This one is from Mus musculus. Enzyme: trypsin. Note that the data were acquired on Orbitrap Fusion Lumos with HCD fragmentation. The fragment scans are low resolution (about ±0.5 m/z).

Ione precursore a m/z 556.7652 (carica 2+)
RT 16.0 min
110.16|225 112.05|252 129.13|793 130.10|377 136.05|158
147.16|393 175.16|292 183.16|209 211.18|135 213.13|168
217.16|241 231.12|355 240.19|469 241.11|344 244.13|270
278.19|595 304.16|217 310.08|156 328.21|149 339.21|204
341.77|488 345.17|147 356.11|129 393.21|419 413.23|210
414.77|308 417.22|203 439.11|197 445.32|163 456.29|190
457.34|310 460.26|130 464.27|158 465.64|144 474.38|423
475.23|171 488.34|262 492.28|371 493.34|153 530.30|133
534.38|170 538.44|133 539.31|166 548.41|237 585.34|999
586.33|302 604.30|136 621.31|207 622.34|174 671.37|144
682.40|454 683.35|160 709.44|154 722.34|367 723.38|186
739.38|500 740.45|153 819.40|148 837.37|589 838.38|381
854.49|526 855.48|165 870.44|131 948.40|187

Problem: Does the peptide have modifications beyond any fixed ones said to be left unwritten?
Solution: None to report.

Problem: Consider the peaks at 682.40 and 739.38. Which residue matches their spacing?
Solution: The step is 56.98; glycine (G) has residue mass 57.02 and matches it.

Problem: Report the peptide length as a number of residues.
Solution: Its length is 10 residues.

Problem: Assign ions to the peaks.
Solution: 175.16 is y1, 231.12 is a2, 304.16 is y2, 341.77 is y6++, 356.11 is b3-H2O, 413.23 is b4-H2O, 417.22 is y3, 488.34 is y4, 492.28 is y9++, 585.34 is y5, 586.33 is y5 isotope, 682.40 is y6, 683.35 is y6 isotope, 739.38 is y7, 740.45 is y7 isotope, 854.49 is y8, 855.48 is y8 isotope

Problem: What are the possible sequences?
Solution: EEDGPPALER
Assignment confidence: confident